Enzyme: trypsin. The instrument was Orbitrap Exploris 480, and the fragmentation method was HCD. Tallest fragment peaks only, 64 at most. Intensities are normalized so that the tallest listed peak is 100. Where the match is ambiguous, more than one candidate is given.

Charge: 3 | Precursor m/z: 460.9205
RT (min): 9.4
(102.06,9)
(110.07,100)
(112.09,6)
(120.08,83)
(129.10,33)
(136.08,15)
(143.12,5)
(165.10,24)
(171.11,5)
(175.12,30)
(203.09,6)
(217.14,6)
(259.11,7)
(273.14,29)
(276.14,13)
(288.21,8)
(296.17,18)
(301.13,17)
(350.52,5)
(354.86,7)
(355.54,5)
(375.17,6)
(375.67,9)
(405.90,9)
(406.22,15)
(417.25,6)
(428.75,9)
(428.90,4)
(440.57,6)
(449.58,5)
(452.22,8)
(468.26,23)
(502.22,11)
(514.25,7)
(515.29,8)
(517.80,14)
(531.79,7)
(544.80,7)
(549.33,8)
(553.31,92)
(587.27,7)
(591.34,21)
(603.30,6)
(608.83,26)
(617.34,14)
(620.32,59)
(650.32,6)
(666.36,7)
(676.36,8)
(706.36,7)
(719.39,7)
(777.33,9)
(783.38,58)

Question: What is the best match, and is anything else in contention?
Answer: FQAVTKDYPRR - very strong

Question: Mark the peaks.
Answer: imm. R-17 at 112.09 | imm. F at 120.08 | imm. Y at 136.08 | int. AV-28 at 143.12 | int. AV at 171.11 | y1 at 175.12 | b2-17 at 259.11 | b2 at 276.14 | y4(2+) at 296.17 | y7(2+) at 468.26 | y8(2+) at 517.80 | y9-17(2+) at 544.80 | y9(2+) at 553.31 | y4 at 591.34 | y10-17(2+) at 608.83 | y10(2+) at 617.34 | y5 at 706.36